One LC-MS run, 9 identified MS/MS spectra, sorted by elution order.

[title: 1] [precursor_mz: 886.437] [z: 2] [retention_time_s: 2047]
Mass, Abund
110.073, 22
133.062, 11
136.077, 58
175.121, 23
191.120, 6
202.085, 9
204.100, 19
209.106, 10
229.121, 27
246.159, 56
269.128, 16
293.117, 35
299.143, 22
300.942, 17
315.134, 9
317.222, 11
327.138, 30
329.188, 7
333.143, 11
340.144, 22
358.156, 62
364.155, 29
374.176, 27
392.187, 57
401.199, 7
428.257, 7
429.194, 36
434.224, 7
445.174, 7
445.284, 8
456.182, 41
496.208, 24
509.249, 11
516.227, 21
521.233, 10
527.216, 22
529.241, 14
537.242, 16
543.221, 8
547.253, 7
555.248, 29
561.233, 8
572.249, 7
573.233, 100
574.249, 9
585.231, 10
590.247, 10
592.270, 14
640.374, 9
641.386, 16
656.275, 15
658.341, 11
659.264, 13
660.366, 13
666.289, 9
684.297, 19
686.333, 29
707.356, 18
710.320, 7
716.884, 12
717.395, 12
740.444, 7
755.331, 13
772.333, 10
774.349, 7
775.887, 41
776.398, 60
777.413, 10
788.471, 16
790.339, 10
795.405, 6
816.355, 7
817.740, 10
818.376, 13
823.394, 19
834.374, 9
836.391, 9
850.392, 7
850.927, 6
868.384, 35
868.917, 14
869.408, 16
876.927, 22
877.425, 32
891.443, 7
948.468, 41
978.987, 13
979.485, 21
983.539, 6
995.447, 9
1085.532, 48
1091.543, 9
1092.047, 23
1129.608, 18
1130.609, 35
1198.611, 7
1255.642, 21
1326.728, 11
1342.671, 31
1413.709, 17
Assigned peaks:
| m/z | ion |
|---|---|
| 110.073 | imm(H) |
| 136.077 | imm(Y) |
| 175.121 | y1 |
| 329.188 | internal-ASGL |
| 340.144 | b3-H2O |
| 358.156 | b3 |
| 401.199 | a4 |
| 429.194 | b4 |
| 434.224 | y3 |
| 516.227 | b5 |
| 658.341 | a7 |
| 686.333 | b7 |
| 707.356 | y13^2+ |
| 775.887 | y14^2+ |
| 823.394 | b8 |
| 876.927 | precursor-H2O^2+ |
| 877.425 | precursor-NH3^2+ |
| 891.443 | y7 |
| 948.468 | y8 |
| 995.447 | b10 |
| 1085.532 | y9 |
| 1198.611 | y10 |
| 1255.642 | y11 |
| 1342.671 | y12 |
| 1413.709 | y13 |
Leading candidate: GYHASGLHGDLTQQMR via the M+1 peak - 0.99
Mods: none
Intensity explained: 32%

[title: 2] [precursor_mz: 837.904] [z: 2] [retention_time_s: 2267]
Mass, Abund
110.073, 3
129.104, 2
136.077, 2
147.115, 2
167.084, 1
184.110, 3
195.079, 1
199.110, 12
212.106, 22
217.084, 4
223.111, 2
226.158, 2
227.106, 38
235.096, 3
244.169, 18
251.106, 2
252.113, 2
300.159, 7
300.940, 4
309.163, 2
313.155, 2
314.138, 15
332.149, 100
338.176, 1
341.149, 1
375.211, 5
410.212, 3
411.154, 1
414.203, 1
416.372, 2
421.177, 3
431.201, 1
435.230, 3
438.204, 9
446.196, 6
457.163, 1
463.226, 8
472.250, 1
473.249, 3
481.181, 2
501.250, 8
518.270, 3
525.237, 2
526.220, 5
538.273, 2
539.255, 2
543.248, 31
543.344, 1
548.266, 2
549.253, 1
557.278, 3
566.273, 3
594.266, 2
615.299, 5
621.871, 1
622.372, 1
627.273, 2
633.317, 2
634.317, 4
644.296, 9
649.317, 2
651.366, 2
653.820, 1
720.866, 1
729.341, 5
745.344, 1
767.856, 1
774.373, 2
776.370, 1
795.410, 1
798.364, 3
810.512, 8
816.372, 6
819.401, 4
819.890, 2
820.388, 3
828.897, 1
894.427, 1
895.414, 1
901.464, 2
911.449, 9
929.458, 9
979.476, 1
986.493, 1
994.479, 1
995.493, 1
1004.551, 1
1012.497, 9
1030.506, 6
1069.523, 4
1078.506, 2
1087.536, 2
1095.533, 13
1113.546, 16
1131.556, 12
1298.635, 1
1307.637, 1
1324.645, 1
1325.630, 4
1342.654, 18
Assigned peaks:
| m/z | ion |
|---|---|
| 110.073 | imm(H) |
| 136.077 | imm(Y) |
| 184.110 | internal-PN-CO |
| 199.110 | internal-TP |
| 212.106 | internal-PN |
| 217.084 | y2-H2O |
| 223.111 | a2 |
| 227.106 | internal-PE |
| 235.096 | y2 |
| 251.106 | b2 |
| 252.113 | internal-HN |
| 300.159 | internal-TTP |
| 313.155 | internal-TPN |
| 314.138 | y3-H2O |
| 332.149 | y3 |
| 341.149 | internal-NPE |
| 410.212 | internal-TPNP |
| 414.203 | internal-TTPN |
| 438.204 | internal-PNPE |
| 446.196 | y4 |
| 501.250 | b4 |
| 525.237 | y5-H2O |
| 526.220 | y5-NH3 |
| 543.248 | y5 |
| 557.278 | b10-H2O^2+ |
| 615.299 | b5 |
| 627.273 | y6-NH3 |
| 644.296 | y6 |
| 729.341 | b6 |
| 745.344 | y7 |
| 776.370 | b14-NH3^2+ |
| 798.364 | b7-H2O |
| 816.372 | b7 |
| 901.464 | a8 |
| 911.449 | b8-H2O |
| 929.458 | b8 |
| 1012.497 | b9-H2O |
| 1030.506 | b9 |
| 1113.546 | b10-H2O |
| 1131.556 | b10 |
| 1324.645 | b12-H2O |
| 1325.630 | b12-NH3 |
| 1342.654 | b12 |
Leading candidate: SYIHNNSLTTPNPES via the M+1 peak - 0.99
Mods: none
Intensity explained: 73%

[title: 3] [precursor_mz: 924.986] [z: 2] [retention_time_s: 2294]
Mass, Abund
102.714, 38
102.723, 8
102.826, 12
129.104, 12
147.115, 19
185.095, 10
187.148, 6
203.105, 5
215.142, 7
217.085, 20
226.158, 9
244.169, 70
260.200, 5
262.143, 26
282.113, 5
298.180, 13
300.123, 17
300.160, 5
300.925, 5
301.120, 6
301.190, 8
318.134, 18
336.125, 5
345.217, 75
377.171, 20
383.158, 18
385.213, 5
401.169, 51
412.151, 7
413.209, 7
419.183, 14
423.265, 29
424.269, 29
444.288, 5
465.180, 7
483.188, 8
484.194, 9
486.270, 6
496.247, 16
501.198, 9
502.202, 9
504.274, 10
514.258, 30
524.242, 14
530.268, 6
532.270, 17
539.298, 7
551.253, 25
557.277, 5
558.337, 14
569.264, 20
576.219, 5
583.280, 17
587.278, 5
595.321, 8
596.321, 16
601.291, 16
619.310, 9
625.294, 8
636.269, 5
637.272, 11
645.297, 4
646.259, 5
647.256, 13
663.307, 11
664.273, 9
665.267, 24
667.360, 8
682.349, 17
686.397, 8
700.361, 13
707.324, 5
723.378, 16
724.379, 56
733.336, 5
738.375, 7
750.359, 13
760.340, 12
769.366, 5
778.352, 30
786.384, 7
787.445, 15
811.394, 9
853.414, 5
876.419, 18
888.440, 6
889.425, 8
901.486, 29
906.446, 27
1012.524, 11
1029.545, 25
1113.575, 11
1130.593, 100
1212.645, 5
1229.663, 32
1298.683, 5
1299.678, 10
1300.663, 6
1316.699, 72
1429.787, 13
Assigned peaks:
| m/z | ion |
|---|---|
| 129.104 | y1-H2O |
| 147.115 | y1 |
| 185.095 | internal-TT-H2O |
| 187.148 | internal-TL-CO |
| 203.105 | internal-TT |
| 215.142 | internal-TL |
| 217.085 | b2 |
| 226.158 | y2-H2O |
| 244.169 | y2 |
| 298.180 | internal-VTP |
| 300.123 | b3-H2O |
| 318.134 | b3 |
| 345.217 | y3 |
| 401.169 | b4-H2O |
| 419.183 | b4 |
| 444.288 | y4 |
| 504.274 | a5 |
| 514.258 | b5-H2O |
| 532.270 | b5 |
| 558.337 | y5 |
| 601.291 | b6-H2O |
| 686.397 | y6 |
| 700.361 | b7-H2O |
| 787.445 | y7 |
| 901.486 | y8 |
| 1012.524 | y9-NH3 |
| 1029.545 | y9 |
| 1113.575 | y10-NH3 |
| 1130.593 | y10 |
| 1212.645 | y11-NH3 |
| 1229.663 | y11 |
| 1298.683 | y12-H2O |
| 1299.678 | y12-NH3 |
| 1316.699 | y12 |
| 1429.787 | y13 |
Leading candidate: TDTTLSVTQNTQNVTPK via the M+1 peak - 0.99
Mods: none
Intensity explained: 50%
Source protein: ATP-dependent RNA helicase YfmL (C122C_1501, A0ABM9V7G7)
Organism: Leuconostoc gasicomitatum

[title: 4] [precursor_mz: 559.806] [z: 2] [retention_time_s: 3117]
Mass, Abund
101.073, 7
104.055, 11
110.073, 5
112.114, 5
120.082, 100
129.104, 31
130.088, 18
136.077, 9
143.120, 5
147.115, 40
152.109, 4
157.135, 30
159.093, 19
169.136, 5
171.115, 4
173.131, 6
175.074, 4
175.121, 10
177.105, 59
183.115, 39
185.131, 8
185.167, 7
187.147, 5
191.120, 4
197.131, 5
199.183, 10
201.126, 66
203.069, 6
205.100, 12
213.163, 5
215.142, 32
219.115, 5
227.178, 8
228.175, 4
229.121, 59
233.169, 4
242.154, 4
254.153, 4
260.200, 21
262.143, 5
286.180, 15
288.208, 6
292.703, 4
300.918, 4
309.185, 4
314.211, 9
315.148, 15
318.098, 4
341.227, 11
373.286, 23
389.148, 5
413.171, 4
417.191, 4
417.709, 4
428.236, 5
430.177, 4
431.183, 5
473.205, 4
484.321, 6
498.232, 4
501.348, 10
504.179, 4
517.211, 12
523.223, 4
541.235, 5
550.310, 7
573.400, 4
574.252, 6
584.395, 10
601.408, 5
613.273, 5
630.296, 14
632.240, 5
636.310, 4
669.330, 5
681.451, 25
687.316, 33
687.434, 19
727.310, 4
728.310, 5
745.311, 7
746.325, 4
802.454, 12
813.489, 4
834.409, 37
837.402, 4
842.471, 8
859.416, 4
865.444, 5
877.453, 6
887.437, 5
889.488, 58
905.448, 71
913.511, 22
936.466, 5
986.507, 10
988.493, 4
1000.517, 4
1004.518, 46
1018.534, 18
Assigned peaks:
| m/z | ion |
|---|---|
| 101.073 | imm(Q) |
| 129.104 | y1-H2O |
| 130.088 | y1-NH3 |
| 147.115 | y1 |
| 159.093 | imm(W) |
| 201.126 | a2 |
| 229.121 | b2 |
| 260.200 | y2 |
| 318.098 | internal-DSD |
| 373.286 | y3 |
| 389.148 | internal-SDW |
| 413.171 | b4-H2O |
| 428.236 | internal-WQL |
| 430.177 | internal-DWQ |
| 431.183 | b4 |
| 484.321 | y4-NH3 |
| 501.348 | y4 |
| 504.179 | internal-DSDW |
| 517.211 | internal-SDWQ |
| 687.434 | y5 |
| 727.310 | b6-H2O |
| 728.310 | b6-H2O M+1 |
| 802.454 | y6 |
| 889.488 | y7 |
| 986.507 | y8-H2O |
| 1004.518 | y8 |
Leading candidate: LDSDWQLLK via the M+1 peak - 0.99
Mods: none
Intensity explained: 37%

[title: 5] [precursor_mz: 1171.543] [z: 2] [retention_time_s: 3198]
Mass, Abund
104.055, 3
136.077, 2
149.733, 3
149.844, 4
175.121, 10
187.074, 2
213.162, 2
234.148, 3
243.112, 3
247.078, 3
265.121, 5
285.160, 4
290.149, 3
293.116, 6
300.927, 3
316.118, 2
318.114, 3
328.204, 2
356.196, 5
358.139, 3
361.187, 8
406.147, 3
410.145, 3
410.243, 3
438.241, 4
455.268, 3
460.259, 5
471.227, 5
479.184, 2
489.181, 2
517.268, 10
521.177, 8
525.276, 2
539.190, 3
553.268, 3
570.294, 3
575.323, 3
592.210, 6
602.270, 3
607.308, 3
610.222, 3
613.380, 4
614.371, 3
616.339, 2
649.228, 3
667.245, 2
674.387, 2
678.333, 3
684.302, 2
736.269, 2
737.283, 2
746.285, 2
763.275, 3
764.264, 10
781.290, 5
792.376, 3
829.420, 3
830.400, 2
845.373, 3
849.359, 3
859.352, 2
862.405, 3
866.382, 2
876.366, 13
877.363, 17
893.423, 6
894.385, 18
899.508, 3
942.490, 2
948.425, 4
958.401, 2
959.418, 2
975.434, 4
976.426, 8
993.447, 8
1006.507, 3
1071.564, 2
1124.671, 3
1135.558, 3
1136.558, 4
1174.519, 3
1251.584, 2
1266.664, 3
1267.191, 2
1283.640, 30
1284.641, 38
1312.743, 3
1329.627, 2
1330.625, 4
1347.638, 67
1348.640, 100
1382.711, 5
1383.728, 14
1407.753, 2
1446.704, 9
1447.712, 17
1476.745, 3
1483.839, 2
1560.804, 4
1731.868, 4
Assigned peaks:
| m/z | ion |
|---|---|
| 104.055 | imm(M) |
| 136.077 | imm(Y) |
| 175.121 | y1 |
| 243.112 | internal-AGN |
| 265.121 | a2 |
| 285.160 | internal-GNL |
| 290.149 | y2 |
| 293.116 | b2 |
| 318.114 | internal-MDA |
| 356.196 | internal-AGNL |
| 358.139 | internal-DAGN |
| 361.187 | y3 |
| 406.147 | b3-H2O |
| 410.145 | internal-YMD |
| 460.259 | y4 |
| 521.177 | b4-H2O |
| 539.190 | b4 |
| 592.210 | b5-H2O |
| 610.222 | b5 |
| 649.228 | b6-H2O |
| 667.245 | b6 |
| 678.333 | y6 |
| 763.275 | b7-H2O |
| 764.264 | b7-NH3 |
| 781.290 | b7 |
| 792.376 | y7 |
| 829.420 | y8-CH4SO |
| 866.382 | a8 |
| 876.366 | b8-H2O |
| 877.363 | b8-H2O M+1 |
| 893.423 | y8 |
| 894.385 | b8 |
| 975.434 | b9-H2O |
| 976.426 | b9-NH3 |
| 993.447 | b9 |
| 1006.507 | y9 |
| 1135.558 | y10 |
| 1136.558 | y10 M+1 |
| 1283.640 | y12-CH4SO |
| 1284.641 | y12-CH4SO M+1 |
| 1329.627 | y12-H2O |
| 1330.625 | y12-H2O M+1 |
| 1347.638 | y12 |
| 1348.640 | y12 M+1 |
| 1382.711 | y13-CH4SO |
| 1446.704 | y13 |
| 1447.712 | y13 M+1 |
Leading candidate: EYMDAGNLVPDEITNAM(ox)VADR via the M+2 peak - 0.99
Mods: oxidation on M17
Intensity explained: 74%

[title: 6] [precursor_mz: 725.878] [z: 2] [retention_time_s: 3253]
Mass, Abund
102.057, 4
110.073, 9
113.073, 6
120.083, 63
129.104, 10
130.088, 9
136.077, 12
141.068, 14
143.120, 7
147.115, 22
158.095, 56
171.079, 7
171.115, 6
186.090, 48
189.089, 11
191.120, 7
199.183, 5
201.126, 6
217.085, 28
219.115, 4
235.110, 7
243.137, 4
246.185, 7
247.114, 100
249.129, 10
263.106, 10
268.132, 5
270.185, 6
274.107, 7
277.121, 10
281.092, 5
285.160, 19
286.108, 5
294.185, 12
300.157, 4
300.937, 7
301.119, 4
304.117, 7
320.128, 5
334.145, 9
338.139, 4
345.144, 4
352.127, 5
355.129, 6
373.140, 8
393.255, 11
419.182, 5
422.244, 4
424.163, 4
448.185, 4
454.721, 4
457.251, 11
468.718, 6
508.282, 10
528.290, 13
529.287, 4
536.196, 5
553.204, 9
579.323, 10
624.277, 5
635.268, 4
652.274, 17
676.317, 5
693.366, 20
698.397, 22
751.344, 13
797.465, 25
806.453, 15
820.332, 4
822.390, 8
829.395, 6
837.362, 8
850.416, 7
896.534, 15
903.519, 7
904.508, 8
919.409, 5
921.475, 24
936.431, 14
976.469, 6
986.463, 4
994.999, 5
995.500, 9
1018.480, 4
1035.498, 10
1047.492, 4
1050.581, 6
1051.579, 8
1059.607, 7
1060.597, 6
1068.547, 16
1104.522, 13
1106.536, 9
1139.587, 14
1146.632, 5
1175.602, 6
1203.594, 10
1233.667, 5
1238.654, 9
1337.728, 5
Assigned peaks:
| m/z | ion |
|---|---|
| 120.083 | imm(F) |
| 129.104 | y1-H2O |
| 130.088 | y1-NH3 |
| 136.077 | imm(Y) |
| 147.115 | y1 |
| 189.089 | a2 |
| 217.085 | b2 |
| 270.185 | internal-VGI |
| 286.108 | b3-H2O |
| 294.185 | y2 |
| 304.117 | b3 |
| 320.128 | internal-SSY-H2O |
| 338.139 | internal-SSY |
| 373.140 | b4-H2O |
| 457.251 | y3 |
| 528.290 | y4 |
| 698.397 | y6 |
| 797.465 | y7 |
| 896.534 | y8 |
| 1059.607 | y9 |
| 1146.632 | y10 |
| 1233.667 | y11 |
Leading candidate: TDSSYVVGIAYFK via the M+1 peak - 0.99
Mods: none
Intensity explained: 28%
Source protein: DNA topoisomerase 4 subunit A (parC, A0ABP2B3T0)
Organism: Leuconostoc gasicomitatum

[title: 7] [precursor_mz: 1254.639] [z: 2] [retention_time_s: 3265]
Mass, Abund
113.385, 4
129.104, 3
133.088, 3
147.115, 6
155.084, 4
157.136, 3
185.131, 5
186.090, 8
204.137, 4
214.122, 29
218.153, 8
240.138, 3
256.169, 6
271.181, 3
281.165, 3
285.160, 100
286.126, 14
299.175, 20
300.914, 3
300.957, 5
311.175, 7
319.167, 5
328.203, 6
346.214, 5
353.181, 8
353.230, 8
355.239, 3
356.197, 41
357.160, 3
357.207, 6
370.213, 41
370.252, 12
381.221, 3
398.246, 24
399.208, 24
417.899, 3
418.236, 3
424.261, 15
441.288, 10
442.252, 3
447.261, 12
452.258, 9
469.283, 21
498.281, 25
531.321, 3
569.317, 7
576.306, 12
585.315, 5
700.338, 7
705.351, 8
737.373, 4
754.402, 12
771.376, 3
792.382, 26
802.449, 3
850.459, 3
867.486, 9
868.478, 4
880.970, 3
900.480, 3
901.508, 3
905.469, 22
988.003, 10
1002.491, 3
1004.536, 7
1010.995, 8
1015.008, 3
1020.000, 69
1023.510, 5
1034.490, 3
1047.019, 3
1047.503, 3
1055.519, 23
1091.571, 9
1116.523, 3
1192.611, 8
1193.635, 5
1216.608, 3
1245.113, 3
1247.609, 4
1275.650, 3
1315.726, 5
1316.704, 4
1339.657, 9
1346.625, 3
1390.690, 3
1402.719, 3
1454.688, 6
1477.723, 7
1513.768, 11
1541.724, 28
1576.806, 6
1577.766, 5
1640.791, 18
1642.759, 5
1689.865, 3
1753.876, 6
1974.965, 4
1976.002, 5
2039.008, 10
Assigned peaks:
| m/z | ion |
|---|---|
| 129.104 | y1-H2O |
| 147.115 | y1 |
| 155.084 | internal-PG |
| 157.136 | internal-AI-CO |
| 185.131 | internal-AI |
| 186.090 | internal-NA |
| 214.122 | b2 |
| 218.153 | y2 |
| 256.169 | internal-AIA |
| 285.160 | b3 |
| 286.126 | internal-PGM |
| 299.175 | internal-NAI |
| 328.203 | y3-H2O |
| 346.214 | y3 |
| 370.213 | internal-NAIA |
| 370.252 | a4 |
| 381.221 | b4-NH3 |
| 398.246 | b4 |
| 399.208 | internal-PGMI |
| 441.288 | a5 |
| 447.261 | y4 |
| 452.258 | b5-NH3 |
| 469.283 | b5 |
| 498.281 | internal-PGMIV |
| 576.306 | y5 |
| 585.315 | internal-PGMIVS |
| 705.351 | y6 |
| 737.373 | b8-NH3 |
| 754.402 | b8 |
| 792.382 | y7 |
| 850.459 | b9-NH3 |
| 867.486 | b9 |
| 905.469 | y8 |
| 988.003 | y19-CH4SO^2+ |
| 1004.536 | y9 |
| 1010.995 | y19-H2O^2+ |
| 1020.000 | y19^2+ |
| 1055.519 | y20^2+ |
| 1091.571 | y10 |
| 1192.611 | y11 |
| 1339.657 | y12 |
| 1390.690 | y13-CH4SO |
| 1454.688 | y13 |
| 1477.723 | y14-CH4SO |
| 1541.724 | y14 |
| 1640.791 | y15 |
| 1753.876 | y16 |
| 2039.008 | y19 |
Leading candidate: VNAIAPGMIVSDM(ox)TSVLSEETQAK via the M+1 peak - 0.99
Mods: oxidation on M13
Intensity explained: 73%

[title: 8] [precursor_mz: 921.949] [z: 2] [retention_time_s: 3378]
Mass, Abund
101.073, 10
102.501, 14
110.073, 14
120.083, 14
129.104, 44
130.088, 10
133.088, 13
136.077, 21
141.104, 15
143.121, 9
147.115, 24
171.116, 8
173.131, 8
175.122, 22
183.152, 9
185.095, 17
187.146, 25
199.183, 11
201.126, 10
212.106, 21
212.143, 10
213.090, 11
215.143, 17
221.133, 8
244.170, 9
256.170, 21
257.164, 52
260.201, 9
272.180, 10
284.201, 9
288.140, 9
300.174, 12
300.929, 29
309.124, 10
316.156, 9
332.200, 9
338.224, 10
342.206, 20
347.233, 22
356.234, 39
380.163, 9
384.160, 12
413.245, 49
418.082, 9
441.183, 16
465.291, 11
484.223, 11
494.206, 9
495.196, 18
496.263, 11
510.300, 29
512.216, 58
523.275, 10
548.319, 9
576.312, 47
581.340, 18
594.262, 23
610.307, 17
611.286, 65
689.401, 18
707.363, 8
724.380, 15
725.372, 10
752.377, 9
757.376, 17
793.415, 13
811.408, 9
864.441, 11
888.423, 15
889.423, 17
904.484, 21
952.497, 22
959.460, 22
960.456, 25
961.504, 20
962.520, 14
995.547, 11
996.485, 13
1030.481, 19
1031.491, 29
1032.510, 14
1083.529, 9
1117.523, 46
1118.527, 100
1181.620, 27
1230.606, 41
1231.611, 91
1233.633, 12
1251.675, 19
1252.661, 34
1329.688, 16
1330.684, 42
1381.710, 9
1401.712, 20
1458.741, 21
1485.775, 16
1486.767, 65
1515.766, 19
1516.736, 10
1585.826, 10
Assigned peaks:
| m/z | ion |
|---|---|
| 120.083 | imm(F) |
| 136.077 | imm(Y) |
| 175.122 | y1 |
| 185.095 | a2 |
| 213.090 | b2 |
| 309.124 | b3-H2O |
| 384.160 | b4 |
| 441.183 | b5 |
| 484.223 | a6 |
| 494.206 | b6-H2O |
| 495.196 | b6-NH3 |
| 512.216 | b6 |
| 523.275 | y4 |
| 594.262 | b7-NH3 |
| 610.307 | y5 |
| 611.286 | b7 |
| 724.380 | b8 |
| 757.376 | y6 |
| 811.408 | b9 |
| 864.441 | b10-H2O |
| 888.423 | y7 |
| 889.423 | y7 M+1 |
| 959.460 | y8 |
| 960.456 | y8 M+1 |
| 1030.481 | y9 |
| 1031.491 | y9 M+1 |
| 1117.523 | y10 |
| 1118.527 | y10 M+1 |
| 1230.606 | y11 |
| 1231.611 | b13 |
| 1329.688 | y12 |
| 1330.684 | y12 M+1 |
Leading candidate: DPNGGAVISAAMFSYANR via the M+2 peak - 0.90
Mods: none
Intensity explained: 42%

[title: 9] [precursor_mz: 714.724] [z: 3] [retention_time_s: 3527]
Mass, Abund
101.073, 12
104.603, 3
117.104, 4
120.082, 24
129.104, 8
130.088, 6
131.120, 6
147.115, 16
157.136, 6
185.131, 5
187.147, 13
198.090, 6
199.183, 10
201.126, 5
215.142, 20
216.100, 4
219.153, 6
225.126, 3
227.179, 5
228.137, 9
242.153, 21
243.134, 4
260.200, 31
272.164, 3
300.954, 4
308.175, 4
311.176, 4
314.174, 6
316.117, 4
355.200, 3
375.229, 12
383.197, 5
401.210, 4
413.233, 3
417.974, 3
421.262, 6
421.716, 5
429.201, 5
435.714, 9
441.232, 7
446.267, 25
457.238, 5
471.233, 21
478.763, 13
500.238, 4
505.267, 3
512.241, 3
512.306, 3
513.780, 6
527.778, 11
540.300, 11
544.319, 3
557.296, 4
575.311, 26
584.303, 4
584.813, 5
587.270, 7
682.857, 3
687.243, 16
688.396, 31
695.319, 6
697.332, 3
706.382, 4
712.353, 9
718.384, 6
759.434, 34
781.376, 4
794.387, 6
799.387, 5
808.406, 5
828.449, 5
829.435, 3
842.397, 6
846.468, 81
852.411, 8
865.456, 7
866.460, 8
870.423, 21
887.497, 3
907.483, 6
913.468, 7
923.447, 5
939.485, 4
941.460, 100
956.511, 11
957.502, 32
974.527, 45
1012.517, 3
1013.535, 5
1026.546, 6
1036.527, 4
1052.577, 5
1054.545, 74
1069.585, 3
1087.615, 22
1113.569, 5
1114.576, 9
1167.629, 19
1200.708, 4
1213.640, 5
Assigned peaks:
| m/z | ion |
|---|---|
| 101.073 | imm(Q) |
| 120.082 | imm(F) |
| 129.104 | y1-H2O |
| 130.088 | y1-NH3 |
| 147.115 | y1 |
| 157.136 | internal-AL-CO |
| 185.131 | internal-AL |
| 198.090 | internal-QS-H2O |
| 199.183 | internal-LL-CO |
| 216.100 | internal-QS |
| 219.153 | a2 |
| 227.179 | internal-LL |
| 242.153 | internal-LQ |
| 260.200 | y2 |
| 272.164 | internal-SAL |
| 314.174 | internal-ALE |
| 316.117 | internal-EAD |
| 375.229 | y3 |
| 401.210 | internal-SALE |
| 413.233 | a4 |
| 429.201 | internal-LEAD |
| 435.714 | b9^2+ |
| 441.232 | b4 |
| 446.267 | y4 |
| 471.233 | b10^2+ |
| 478.763 | y9-H2O^2+ |
| 512.306 | a5 |
| 527.778 | b11^2+ |
| 540.300 | b5 |
| 557.296 | y5-H2O |
| 575.311 | y5 |
| 682.857 | b14-H2O^2+ |
| 688.396 | y6 |
| 712.353 | b7 |
| 718.384 | b15-H2O^2+ |
| 759.434 | y7 |
| 781.376 | b8-H2O |
| 799.387 | b8 |
| 828.449 | y8-H2O |
| 829.435 | y8-NH3 |
| 846.468 | y8 |
| 852.411 | b9-H2O |
| 870.423 | b9 |
| 913.468 | a10 |
| 923.447 | b10-H2O |
| 941.460 | b10 |
| 956.511 | y9-H2O |
| 957.502 | y9-NH3 |
| 974.527 | y9 |
| 1026.546 | a11 |
| 1036.527 | b11-H2O |
| 1054.545 | b11 |
| 1087.615 | y10 |
| 1167.629 | b12 |
| 1200.708 | y11 |
Leading candidate: FVGHVGDSAALLQSALEADLK via the M+1 peak - 0.99
Mods: none
Intensity explained: 78%
Source protein: Oligopeptidase F (pepF, A0A9Q3XUF3)
Organism: Leuconostoc gasicomitatum

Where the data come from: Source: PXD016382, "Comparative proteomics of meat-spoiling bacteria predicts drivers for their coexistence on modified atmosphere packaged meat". Sample details: material: bacterial cells; medium: meat simulation medium; time: exponential growth phase. Peptides were generated by digestion with trypsin. Spectra from Q Exactive HF-X, fragmentation method HCD.